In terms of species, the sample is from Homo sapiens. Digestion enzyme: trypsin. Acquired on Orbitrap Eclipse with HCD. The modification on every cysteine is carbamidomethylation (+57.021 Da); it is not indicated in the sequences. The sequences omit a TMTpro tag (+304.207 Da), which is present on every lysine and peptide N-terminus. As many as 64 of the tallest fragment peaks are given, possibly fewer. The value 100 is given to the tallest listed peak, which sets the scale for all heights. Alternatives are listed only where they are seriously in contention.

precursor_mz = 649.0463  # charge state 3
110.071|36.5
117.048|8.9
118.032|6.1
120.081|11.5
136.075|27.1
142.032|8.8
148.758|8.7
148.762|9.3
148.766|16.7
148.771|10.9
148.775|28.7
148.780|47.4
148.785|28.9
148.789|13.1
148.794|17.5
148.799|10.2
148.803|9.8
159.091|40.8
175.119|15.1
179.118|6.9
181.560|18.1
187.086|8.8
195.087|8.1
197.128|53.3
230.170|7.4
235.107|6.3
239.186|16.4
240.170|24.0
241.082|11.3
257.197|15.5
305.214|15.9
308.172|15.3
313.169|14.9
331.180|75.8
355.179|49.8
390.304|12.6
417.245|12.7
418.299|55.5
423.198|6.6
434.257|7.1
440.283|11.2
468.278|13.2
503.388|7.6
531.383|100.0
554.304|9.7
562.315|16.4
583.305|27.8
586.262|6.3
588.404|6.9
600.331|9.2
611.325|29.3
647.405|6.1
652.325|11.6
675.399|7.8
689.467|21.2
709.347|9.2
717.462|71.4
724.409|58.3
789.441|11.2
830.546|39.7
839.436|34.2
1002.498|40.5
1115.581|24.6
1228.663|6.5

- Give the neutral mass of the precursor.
  1944.117 Da, obtained as 3 × (m/z − 1.00728).

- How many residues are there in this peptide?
  13 residues long.

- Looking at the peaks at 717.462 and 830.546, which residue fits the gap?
  That is a gap of 113.084, so it matches leucine or isoleucine (L/I) (residue mass 113.084).

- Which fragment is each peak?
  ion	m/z
y1+	175.119
y3+	417.245
y4+	554.304
y5+	611.325
y6+	724.409
y7+	839.436
y8+	1002.498
y9+	1115.581
y10+	1228.663
b1+	418.299
b2+	531.383
b3+	717.462
b4+	830.546
a1+	390.304
a2+	503.388
a3+	689.467
int(GH)	195.087
int(LGH)	308.172
int(DLGH)	423.198
immonium H	110.071
immonium Y	136.075
immonium W	159.091
tag ion	305.214

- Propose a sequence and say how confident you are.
  LLWLLYDLGHLER (firm, 99%)

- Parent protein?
  Menin (MEN1, O00255), residues 263 to 275.

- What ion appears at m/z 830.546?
  The ion observed at m/z 830.546 is b4+. It represents the first 4 residues (LLWL), charge 1+.

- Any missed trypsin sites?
  No.